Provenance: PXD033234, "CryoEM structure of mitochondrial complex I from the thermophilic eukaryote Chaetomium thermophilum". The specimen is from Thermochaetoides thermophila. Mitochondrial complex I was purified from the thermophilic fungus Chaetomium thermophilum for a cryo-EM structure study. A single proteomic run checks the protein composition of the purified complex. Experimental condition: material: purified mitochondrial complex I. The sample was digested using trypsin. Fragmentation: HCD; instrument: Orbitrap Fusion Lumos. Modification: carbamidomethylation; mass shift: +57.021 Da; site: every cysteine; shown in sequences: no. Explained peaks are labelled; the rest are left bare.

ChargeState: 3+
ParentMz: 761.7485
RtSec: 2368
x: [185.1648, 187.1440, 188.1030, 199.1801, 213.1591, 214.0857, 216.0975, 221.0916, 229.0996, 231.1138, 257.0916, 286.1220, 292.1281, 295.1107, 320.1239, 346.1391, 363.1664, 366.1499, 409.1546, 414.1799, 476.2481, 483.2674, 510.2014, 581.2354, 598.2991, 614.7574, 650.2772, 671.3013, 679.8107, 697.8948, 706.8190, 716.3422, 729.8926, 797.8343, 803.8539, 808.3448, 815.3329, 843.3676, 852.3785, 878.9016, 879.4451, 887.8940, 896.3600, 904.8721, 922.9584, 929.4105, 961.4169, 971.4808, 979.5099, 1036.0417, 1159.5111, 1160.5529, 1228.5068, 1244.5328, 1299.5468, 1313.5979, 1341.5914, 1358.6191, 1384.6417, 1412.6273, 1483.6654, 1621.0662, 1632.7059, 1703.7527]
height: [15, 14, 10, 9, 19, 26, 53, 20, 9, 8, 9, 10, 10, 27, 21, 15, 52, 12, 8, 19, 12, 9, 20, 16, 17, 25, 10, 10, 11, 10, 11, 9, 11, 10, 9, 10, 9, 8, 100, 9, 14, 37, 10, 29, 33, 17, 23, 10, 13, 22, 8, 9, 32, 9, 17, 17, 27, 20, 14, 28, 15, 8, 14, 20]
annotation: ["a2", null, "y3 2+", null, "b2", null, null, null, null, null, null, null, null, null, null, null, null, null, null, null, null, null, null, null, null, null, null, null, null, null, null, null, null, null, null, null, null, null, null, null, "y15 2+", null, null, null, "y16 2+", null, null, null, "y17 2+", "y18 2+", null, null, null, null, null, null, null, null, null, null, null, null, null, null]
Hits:
* VILLSNENSQIEVDRVVAER (90%)
Modified residues: none
Monoisotopic mass: 2282.2230 Da
Error: +0.3 ppm
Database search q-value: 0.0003
From protein: E3 ubiquitin ligase complex SCF subunit (CTHT_0027110, G0S6W5)
Taxon: Chaetomium thermophilum
Observed mass: 2282.224 Da